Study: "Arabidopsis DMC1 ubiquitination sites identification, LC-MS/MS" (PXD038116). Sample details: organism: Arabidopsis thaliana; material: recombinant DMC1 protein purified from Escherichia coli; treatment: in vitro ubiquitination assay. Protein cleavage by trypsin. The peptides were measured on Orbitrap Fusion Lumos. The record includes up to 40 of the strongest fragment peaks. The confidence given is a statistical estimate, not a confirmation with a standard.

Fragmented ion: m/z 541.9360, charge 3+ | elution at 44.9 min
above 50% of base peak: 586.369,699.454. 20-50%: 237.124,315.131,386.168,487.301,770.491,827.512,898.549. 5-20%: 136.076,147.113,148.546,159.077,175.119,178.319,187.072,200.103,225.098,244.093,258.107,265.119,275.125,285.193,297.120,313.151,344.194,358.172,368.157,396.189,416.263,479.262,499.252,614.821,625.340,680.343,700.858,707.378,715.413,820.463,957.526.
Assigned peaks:
147.113: y1
707.378: y6
820.463: y7
957.526: y8
479.262: y8++
614.821: y11++
680.343: y12++
265.119: b2
237.124: a2
136.076: Imm-Y
Best match: TYMDGVHLIC(pam)TTAK
Posterior probability: 90%
Also possible: none close
Cleavages seen: 6 of 13 | Neutral mass: 1622.786 Da | Stretches of unproven order: T1-Y2, D4-V6, I9-A13